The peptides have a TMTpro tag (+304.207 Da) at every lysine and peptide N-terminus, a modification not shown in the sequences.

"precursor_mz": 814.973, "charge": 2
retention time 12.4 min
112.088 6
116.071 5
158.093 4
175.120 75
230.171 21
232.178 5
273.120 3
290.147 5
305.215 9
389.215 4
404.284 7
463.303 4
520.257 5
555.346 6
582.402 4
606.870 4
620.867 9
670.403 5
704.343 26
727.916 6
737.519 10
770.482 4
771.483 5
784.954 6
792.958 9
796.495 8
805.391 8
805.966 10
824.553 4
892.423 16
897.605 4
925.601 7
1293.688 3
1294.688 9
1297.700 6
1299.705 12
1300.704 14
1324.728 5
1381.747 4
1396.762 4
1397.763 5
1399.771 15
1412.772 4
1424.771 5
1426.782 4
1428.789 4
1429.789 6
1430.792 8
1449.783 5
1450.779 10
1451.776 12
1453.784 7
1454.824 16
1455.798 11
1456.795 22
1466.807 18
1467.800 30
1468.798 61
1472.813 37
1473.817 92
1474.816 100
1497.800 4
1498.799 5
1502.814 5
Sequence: KSTPSMVDR
Chance of being right: 99%
Other candidates: none close
Modifications: only the fixed ones | Molecular formula: C57[13C]14H123N15[15N]4O21S | Monoisotopic mass: 1627.9213 Da | Bond coverage: 7 of 8 | From protein: Tetratricopeptide repeat protein 39C (Ttc39c, Q8VE09) | Protein's organism: Mus musculus | Precursor neutral mass: 1627.931 Da | Residues whose order the peaks leave open: P4-S5
Fragment annotation:
112.088 6 [imm R-NH3]
116.071 5 [?]
158.093 4 [y1-NH3]
175.120 75 [y1]
230.171 21 [?]
232.178 5 [?]
273.120 3 [y2-NH3]
290.147 5 [y2]
305.215 9 [tag ion]
389.215 4 [y3]
404.284 7 [?]
463.303 4 [?]
520.257 5 [y4]
555.346 6 [b5(2+)]
582.402 4 [?]
606.870 4 [?]
620.867 9 [b6(2+)]
670.403 5 [b7(2+)]
704.343 26 [y6]
727.916 6 [b8(2+)]
737.519 10 [b1]
770.482 4 [?]
771.483 5 [?]
784.954 6 [?]
792.958 9 [?]
796.495 8 [?]
805.391 8 [y7]
805.966 10 [precursor-H2O(2+)]
824.553 4 [b2]
892.423 16 [y8]
897.605 4 [a3]
925.601 7 [b3]
1293.688 3 [?]
1294.688 9 [?]
1297.700 6 [?]
1299.705 12 [?]
1300.704 14 [?]
1324.728 5 [?]
1381.747 4 [?]
1396.762 4 [?]
1397.763 5 [?]
1399.771 15 [?]
1412.772 4 [?]
1424.771 5 [?]
1426.782 4 [?]
1428.789 4 [?]
1429.789 6 [?]
1430.792 8 [?]
1449.783 5 [?]
1450.779 10 [?]
1451.776 12 [?]
1453.784 7 [?]
1454.824 16 [b8]
1455.798 11 [?]
1456.795 22 [?]
1466.807 18 [?]
1467.800 30 [?]
1468.798 61 [?]
1472.813 37 [?]
1473.817 92 [?]
1474.816 100 [?]
1497.800 4 [?]
1498.799 5 [?]
1502.814 5 [?]

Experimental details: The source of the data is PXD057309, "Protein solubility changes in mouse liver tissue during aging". Taxonomy: Mus musculus. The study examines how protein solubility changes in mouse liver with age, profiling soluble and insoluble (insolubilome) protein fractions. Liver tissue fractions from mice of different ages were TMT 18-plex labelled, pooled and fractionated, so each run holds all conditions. Liver fractions run on short gels, in-gel trypsin digestion, TMT 18-plex labelling, pooled, basic pH reverse-phase offline fractionation, nano C18 acidic LC-MS/MS (90 min) in data-dependent HCD mode. Protein cleavage by trypsin. MS instrument: Orbitrap Exploris 480 | fragmentation: HCD.